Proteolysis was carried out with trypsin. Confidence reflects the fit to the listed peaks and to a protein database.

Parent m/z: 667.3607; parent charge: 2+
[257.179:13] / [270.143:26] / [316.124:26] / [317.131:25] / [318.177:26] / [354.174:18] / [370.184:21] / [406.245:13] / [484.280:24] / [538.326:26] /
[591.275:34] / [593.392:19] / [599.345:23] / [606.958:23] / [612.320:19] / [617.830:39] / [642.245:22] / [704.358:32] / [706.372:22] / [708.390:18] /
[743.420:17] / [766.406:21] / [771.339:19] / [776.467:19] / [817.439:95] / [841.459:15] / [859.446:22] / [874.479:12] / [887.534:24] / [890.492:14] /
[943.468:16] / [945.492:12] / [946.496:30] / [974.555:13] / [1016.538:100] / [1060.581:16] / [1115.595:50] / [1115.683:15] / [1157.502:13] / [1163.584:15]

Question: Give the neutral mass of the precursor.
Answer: The value is 1332.707 Da, the product of (m/z − 1.00728) and 2.

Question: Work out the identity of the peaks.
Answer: 591.275 y(4); 704.358 y(5) +L; 817.439 y(6) +L; 945.492 y(7) +Q; 1016.538 y(8) +A; 1115.595 y(9) +V; 318.177 b(3) +AFV

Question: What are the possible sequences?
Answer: AFVAQLLEWEK
Estimated probability: 99%

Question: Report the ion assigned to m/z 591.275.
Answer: mz=591.275; ion=y(4); description=the last 4 residues (EWEK), charge 1+

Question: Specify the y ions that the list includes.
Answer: y4, y5, y6, y7, y8 and y9.

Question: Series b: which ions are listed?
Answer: b3.